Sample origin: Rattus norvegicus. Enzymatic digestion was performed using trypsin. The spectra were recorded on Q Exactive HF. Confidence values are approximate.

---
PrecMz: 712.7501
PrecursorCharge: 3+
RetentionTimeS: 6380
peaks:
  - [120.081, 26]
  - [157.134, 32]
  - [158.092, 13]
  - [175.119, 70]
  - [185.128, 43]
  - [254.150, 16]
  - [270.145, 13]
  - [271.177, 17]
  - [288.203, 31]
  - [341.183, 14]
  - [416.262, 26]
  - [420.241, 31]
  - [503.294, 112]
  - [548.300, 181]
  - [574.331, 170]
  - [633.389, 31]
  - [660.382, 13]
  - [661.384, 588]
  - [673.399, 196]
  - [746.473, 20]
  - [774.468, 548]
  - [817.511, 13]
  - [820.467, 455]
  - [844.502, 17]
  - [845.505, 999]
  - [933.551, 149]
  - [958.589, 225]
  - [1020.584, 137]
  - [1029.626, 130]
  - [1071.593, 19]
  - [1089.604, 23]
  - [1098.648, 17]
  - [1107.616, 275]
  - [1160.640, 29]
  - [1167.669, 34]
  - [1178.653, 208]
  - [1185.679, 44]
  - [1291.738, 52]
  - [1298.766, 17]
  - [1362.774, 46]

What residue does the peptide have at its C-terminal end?
The residue is arginine (R).

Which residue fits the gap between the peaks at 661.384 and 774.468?
Taking the difference yields 113.084, in agreement with leucine or isoleucine (L/I), residue mass 113.084.

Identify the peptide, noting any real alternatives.
(tmtpro)-DQLLAIASSLFVASQLR 99%

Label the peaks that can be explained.
120.081 → F immonium
157.134 → internal LA-CO
158.092 → y1-NH3
175.119 → y1
185.128 → internal LA
271.177 → y2-NH3
288.203 → y2
416.262 → y3
420.241 → b1
503.294 → y4
548.300 → b2
574.331 → y5
633.389 → a3
661.384 → b3
673.399 → y6
746.473 → a4
774.468 → b4
817.511 → a5
820.467 → y7
845.505 → b5
933.551 → y8
958.589 → b6
1020.584 → y9
1029.626 → b7
1089.604 → y10-H2O
1098.648 → b8-H2O
1107.616 → y10
1160.640 → y11-H2O
1178.653 → y11
1185.679 → b9-H2O
1291.738 → y12
1298.766 → b10-H2O
1362.774 → y13